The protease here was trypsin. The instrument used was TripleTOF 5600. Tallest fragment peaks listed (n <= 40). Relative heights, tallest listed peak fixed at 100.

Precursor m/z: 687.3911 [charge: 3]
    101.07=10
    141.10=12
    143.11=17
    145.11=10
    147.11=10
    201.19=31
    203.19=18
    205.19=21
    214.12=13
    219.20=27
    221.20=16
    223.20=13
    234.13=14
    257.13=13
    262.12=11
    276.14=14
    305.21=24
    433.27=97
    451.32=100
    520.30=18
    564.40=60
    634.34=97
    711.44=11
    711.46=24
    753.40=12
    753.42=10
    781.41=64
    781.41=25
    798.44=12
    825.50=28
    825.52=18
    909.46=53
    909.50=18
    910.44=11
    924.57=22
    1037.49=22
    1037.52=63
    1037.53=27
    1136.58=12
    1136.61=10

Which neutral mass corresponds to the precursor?
It is 2059.151 Da, since (m/z − 1.00728) × 3 gives that value.

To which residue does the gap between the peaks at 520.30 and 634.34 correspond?
Observed 114.04, residue mass 114.04, matched to asparagine (N).

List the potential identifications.
[iTRAQ8plex]-QSNFQQVVNFLK[iTRAQ8plex]
ID confidence: 99%

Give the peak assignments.
214.12 int(VN)
433.27 b1
451.32 y1
520.30 b2
564.40 y2
634.34 b3
711.46 y3
753.42 a4
781.41 b4
825.52 y4
909.46 b5
924.57 y5
1037.53 b6
1136.61 b7

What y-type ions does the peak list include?
y1, y2, y3, y4 and y5.

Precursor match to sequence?
Against the calculated m/z of 687.3965, the error is -7.8 ppm.